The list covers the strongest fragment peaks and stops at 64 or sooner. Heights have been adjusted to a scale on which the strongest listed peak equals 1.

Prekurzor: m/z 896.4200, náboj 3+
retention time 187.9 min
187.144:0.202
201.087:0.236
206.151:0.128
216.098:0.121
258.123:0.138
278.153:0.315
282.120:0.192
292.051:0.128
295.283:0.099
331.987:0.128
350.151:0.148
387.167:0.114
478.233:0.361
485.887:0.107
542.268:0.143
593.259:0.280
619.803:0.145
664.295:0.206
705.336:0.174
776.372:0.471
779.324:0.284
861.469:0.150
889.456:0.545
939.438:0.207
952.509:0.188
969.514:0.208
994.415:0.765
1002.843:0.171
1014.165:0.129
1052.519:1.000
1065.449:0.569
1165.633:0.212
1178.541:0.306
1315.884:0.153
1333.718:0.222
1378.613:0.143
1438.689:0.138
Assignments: 278.153 -> y2 +MK | 478.233 -> y4 +AE | 593.259 -> y5 +D | 664.295 -> y6 +A | 779.324 -> y7 +D | 994.415 -> y9 +SQ | 1065.449 -> y10 +A | 1178.541 -> y11 +L | 1378.613 -> y13 +EA | 282.120 -> b3 +GSH | 705.336 -> b6 +FYL | 776.372 -> b7 +A | 889.456 -> b8 +L | 1052.519 -> b9 +Y | 619.803 -> b10++ +W | 1438.689 -> b12 +AE | 201.087 -> int(AE) | 216.098 -> int(SQ) | 258.123 -> int(WA) | 350.151 -> int(YW) | 387.167 -> int(WAE)
What it could be:
1. GSHFYLALYWAEALASQDADAEMK | very high
Mods: none; Calculated mass: 2686.2374 Da; Share of listed intensity explained: 72%; Taxon: Chlorobaculum tepidum; Residues the ladder does not order: G1-H3, F4-L6, S16-Q17, A21-E22, M23-K24

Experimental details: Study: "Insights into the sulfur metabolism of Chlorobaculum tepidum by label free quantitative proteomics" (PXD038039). Species sampled: Chlorobaculum tepidum TLS. Sample conditions: material: whole cell lysate; time: 20 hours post incubation. The peptides result from digestion with trypsin. Peptides were fragmented with HCD.